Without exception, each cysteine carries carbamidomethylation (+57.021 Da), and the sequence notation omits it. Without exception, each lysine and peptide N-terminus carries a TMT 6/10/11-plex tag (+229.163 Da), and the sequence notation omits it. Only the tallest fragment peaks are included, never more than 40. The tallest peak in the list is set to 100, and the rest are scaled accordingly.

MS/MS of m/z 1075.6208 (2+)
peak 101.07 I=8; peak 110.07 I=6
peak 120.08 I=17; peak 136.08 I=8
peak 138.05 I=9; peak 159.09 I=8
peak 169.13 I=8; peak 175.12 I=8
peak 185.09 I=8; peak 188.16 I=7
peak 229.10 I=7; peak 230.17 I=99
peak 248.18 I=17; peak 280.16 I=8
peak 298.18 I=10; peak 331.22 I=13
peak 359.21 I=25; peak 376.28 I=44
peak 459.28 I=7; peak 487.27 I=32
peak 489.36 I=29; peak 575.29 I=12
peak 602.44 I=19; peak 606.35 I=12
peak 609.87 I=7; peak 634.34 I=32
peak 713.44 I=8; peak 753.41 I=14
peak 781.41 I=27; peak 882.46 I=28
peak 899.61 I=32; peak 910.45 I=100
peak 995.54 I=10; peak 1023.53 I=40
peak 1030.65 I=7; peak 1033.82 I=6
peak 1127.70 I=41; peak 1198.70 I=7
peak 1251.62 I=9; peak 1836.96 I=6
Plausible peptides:
#1 EQFFEIPMPSIILK - firm
Molecular formula: C97[13C]8H166N18[15N]2O25S | Error: +0.4 ppm | Share of listed intensity explained: 85% | Bond coverage: 11 of 13 | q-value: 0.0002 | Measured neutral mass: 2149.227 Da | Order not fixed by the main ion series: P9-I11
Peak labels: imm. Q (101.07), imm. F (120.08), int(PS) (185.09), int(PM) (229.10), whole tag (230.17), int(PSI-18) (280.16), int(PSI) (298.18), a(1) (331.22), b(1) (359.21), y(1) (376.28), a(2) (459.28), b(2) (487.27), y(2) (489.36), y(3) (602.44), a(3) (606.35), b(3) (634.34), a(4) (753.41), b(4) (781.41), a(5) (882.46), y(6) (899.61), b(5) (910.45), a(6) (995.54), b(6) (1023.53), y(7) (1030.65), y(8) (1127.70), b(8) (1251.62)

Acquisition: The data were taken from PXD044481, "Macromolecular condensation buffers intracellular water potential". The sample analysed here came from Mus musculus. Experimental condition: material: primary lung fibroblasts; tmt channels: control, hypoosmotic, hyperosmotic, low temperature, high temperature (duplicates) mixed in one run. Proteolytic enzyme: trypsin. Acquired on Q Exactive with HCD.